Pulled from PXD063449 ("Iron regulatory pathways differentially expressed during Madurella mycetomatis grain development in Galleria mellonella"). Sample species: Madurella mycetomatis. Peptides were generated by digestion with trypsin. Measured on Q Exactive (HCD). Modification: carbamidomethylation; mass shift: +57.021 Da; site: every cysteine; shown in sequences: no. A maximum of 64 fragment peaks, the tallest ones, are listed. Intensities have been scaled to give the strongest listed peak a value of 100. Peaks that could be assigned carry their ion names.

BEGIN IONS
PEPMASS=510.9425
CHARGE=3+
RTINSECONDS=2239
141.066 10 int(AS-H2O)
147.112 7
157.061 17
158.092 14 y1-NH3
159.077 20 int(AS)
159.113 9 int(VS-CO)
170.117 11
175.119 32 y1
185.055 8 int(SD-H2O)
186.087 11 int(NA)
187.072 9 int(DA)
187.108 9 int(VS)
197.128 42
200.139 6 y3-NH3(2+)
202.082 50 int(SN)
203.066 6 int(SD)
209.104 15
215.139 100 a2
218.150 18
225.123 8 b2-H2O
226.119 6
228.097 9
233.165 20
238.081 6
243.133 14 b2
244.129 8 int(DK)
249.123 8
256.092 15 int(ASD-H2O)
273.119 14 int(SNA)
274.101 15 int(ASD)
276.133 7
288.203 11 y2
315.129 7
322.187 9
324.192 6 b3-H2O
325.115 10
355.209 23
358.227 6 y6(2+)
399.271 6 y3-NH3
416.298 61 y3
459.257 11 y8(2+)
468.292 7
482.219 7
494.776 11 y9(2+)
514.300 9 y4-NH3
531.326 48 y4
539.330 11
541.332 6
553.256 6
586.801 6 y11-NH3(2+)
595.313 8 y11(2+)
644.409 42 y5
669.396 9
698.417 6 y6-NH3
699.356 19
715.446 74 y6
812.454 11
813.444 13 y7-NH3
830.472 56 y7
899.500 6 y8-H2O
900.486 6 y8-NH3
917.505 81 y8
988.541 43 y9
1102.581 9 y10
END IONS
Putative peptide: EIVSNASDALDKIR
Match confidence: secure
Formula: C64H111N19O24
Monoisotopic mass: 1529.8049 Da
Precursor error: +0.5 ppm
Species: Madurella mycetomatis